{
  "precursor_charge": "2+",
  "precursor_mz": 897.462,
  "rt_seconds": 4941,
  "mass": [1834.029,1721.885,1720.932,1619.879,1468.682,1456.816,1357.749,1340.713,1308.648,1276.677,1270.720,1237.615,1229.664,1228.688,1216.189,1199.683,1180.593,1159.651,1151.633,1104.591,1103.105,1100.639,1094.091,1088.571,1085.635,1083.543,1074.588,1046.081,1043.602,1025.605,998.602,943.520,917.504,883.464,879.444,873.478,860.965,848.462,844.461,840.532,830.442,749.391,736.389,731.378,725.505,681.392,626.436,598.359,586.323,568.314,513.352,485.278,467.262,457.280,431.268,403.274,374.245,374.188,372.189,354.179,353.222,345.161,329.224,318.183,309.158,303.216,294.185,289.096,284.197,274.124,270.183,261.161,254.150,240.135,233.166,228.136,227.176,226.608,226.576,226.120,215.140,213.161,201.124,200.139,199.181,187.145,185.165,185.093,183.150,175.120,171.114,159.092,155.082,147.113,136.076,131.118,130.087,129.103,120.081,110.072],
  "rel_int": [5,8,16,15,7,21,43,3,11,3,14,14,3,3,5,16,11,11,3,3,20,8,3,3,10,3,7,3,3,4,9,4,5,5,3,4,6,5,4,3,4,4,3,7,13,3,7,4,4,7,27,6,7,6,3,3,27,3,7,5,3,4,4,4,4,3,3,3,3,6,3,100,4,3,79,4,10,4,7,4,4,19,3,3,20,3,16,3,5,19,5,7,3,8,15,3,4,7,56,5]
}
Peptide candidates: {"LVIC[+57.0215]AGPAEFIEEAFK": "secure, 99%"}
PTMs: carbamidomethylation on C4 | Matched intensity: 18% | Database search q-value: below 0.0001 | Precursor neutral mass: 1792.909 Da | Order taken from the database: L1-V2, A8-E9, I11-A14
Assignments: {"y1": 147.11, "y2": 294.19, "y6": 736.39, "y7": 883.46, "y9": 1083.54, "y10": 1180.59, "y11": 1237.62, "y12": 1308.65, "y13": 1468.68, "b2": 213.16, "y1-H2O": 129.10, "y1-NH3": 130.09, "a2": 185.17, "imm(F)": 120.08}
Probable co-eluting peptide: FLILGGGSLLTYVSANSTGDVLPIKR (3+, m/z 897.85): y1 175.12, b2 261.16, y2 303.22, b3 374.25, y4 513.35, y5 626.44, y6 725.51, y7 840.53, y9 998.60, y10 1085.64, y11 1199.68, y12 1270.72, y13 1357.75, y14 1456.82, y15 1619.88, y16 1720.93

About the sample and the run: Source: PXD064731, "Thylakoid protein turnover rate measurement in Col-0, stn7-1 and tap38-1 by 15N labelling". The sample was sourced from Arabidopsis thaliana. Experimental condition: strain: Col-0; genotype: wild type; treatment: 15N metabolic labelling. Proteolysis: trypsin. Setup: Orbitrap Exploris 240, HCD.